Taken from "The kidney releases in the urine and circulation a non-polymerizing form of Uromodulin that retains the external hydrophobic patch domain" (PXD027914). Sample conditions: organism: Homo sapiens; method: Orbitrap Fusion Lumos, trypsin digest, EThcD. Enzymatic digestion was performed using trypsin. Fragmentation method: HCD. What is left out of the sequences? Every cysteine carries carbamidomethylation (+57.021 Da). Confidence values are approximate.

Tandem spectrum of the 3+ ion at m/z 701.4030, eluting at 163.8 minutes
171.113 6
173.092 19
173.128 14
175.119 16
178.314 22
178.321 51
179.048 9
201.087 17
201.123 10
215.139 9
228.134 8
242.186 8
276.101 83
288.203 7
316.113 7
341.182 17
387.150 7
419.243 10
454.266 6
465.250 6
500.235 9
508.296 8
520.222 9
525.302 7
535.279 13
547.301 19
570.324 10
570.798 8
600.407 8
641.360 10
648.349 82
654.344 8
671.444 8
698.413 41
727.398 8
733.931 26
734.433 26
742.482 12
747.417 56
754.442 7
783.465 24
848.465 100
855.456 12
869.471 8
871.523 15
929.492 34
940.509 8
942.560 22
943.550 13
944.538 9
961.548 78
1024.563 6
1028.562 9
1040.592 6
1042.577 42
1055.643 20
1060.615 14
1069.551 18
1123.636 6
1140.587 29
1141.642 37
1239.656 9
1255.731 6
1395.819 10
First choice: LKEGITATDLVLTVTQMLR 0.99
PTMs: none | Elemental formula: C92H164N24O29S | Theoretical neutral mass: 2101.1817 Da | Bonds covered: 11 of 18 | Residues whose order the peaks leave open: L1-K2, E3-D9
Peak assignments:
171.113 6 internal GI
173.092 19 internal TA
173.128 14 internal TV-CO
175.119 16 y1+
178.314 22 none
178.321 51 none
179.048 9 none
201.087 17 none
201.123 10 internal TV
215.139 9 internal IT
228.134 8 none
242.186 8 b2+
276.101 83 none
288.203 7 y2+
316.113 7 none
341.182 17 none
387.150 7 none
419.243 10 y3+
454.266 6 none
465.250 6 b9++
500.235 9 none
508.296 8 none
520.222 9 none
525.302 7 none
535.279 13 none
547.301 19 y4+
570.324 10 none
570.798 8 none
600.407 8 none
641.360 10 none
648.349 82 y5+
654.344 8 none
671.444 8 none
698.413 41 none
727.398 8 none
733.931 26 none
734.433 26 none
742.482 12 none
747.417 56 y6+
754.442 7 none
783.465 24 none
848.465 100 y7+
855.456 12 none
869.471 8 none
871.523 15 none
929.492 34 b9+
940.509 8 none
942.560 22 none
943.550 13 none
944.538 9 none
961.548 78 y8+
1024.563 6 b10-H2O+
1028.562 9 none
1040.592 6 none
1042.577 42 b10+
1055.643 20 none
1060.615 14 y9+
1069.551 18 none
1123.636 6 b11-H2O+
1140.587 29 none
1141.642 37 b11+
1239.656 9 none
1255.731 6 none
1395.819 10 none
Probably co-isolated: AEDALKVGAVDAVVAPDKLAEAALNLIK (4+, m/z 701.90): b2+ 201.09, b3+ 316.11, b4+ 387.15, b5+ 500.24, y5+ 600.41, y6+ 671.44, b7+ 727.40, y7+ 742.48, b9+ 855.46, y8+ 871.52, y9+ 942.56, y10+ 1055.64, b11+ 1069.55, b12+ 1140.59, b13+ 1239.66, y13+ 1395.82